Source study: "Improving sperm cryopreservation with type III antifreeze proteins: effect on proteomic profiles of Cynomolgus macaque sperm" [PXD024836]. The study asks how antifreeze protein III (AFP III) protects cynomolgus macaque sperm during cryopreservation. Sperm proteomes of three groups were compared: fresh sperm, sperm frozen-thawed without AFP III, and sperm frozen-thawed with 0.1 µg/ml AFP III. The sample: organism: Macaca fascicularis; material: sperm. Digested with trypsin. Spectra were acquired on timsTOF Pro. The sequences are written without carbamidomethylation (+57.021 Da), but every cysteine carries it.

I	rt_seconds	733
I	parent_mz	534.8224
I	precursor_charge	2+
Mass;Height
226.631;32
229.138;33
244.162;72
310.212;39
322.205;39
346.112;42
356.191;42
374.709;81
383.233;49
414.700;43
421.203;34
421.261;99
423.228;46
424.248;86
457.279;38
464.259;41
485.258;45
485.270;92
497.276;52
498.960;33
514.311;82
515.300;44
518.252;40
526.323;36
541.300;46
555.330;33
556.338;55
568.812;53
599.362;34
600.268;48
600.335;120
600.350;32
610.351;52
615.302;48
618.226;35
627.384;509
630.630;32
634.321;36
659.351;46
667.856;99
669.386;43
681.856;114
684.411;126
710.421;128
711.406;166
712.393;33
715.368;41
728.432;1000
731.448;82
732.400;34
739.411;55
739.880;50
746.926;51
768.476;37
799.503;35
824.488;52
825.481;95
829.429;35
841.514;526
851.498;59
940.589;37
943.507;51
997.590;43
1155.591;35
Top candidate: AGVITLNRPK
Probability correct: 99%
PTMs: none | Elemental formula: C47H85N15O13 | Calculated mass: 1067.6451 Da | Precursor mass error: -13.9 ppm | Matched intensity: 57% | Precursor neutral mass: 1067.630 Da | Residues whose order the peaks leave open: P9-K10
Explained peaks: 244.162 [y_2], 383.233 [y_3-NH3], 421.261 [y_7(2+)], 424.248 [b_5-H2O], 497.276 [y_4-NH3], 514.311 [y_4], 610.351 [y_5-NH3], 627.384 [y_5], 669.386 [b_7], 710.421 [y_6-H2O], 711.406 [y_6-NH3], 728.432 [y_6], 824.488 [y_7-NH3], 825.481 [b_8], 841.514 [y_7], 940.589 [y_8], 997.590 [y_9]